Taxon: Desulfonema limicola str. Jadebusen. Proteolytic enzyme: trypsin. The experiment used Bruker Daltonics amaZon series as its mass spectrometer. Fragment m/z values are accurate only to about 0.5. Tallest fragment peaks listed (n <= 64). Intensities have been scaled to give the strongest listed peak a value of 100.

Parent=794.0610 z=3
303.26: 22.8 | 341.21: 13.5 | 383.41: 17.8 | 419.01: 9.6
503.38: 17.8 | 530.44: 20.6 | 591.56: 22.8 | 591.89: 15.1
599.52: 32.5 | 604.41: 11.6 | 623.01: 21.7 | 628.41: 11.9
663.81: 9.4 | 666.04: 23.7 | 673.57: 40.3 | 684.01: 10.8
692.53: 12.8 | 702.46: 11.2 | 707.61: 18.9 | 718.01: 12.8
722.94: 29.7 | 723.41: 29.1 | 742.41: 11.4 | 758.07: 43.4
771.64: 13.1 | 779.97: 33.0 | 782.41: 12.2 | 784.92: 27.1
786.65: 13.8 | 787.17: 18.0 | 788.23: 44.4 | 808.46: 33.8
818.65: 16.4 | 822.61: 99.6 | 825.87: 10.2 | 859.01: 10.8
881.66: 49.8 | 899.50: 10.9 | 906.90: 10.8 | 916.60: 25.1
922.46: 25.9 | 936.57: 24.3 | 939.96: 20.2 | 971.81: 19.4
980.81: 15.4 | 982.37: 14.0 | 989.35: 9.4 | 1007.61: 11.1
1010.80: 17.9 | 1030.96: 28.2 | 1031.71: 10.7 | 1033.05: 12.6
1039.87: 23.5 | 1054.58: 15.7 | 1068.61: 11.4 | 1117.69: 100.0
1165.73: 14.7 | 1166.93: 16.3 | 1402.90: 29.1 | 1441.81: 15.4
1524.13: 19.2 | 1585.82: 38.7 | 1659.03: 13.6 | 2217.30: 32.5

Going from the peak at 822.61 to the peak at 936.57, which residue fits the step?
It works out to 113.96, which fits asparagine (N) (residue mass 114.04).

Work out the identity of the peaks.
303.26 y3 +GVK
503.38 y5 +VT
383.41 y7(2+) +FD
822.61 y8 +G
936.57 y9 +N
591.89 y11(2+) +FV
604.41 y17(3+)
899.50 b8
599.52 b11(2+) +GEI
673.57 b12(2+) +F
722.94 b13(2+) +V
779.97 b14(2+) +N
808.46 b15(2+) +G
989.35 b18(2+) +FDV
1039.87 b19(2+) +T
1117.69 b21(2+) +GV
1165.73 y11-NH3
881.66 b16(2+) or b8-H2O
788.23 parent-H2O(3+)

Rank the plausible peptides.
NINNDKEAGEIFVNGFDVTGVK (99%)

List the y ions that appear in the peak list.
y3, y5, y7, y8, y9, y11 and y17.

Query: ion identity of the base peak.
The signal at m/z 1117.69 is annotated b21(2+): the first 21 residues (NINNDKEAGEIFVNGFDVTGV), charge 2+.

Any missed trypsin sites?
The peptide has 1, after K6.

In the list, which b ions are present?
b8, b11, b12, b13, b14, b15, b18, b19 and b21.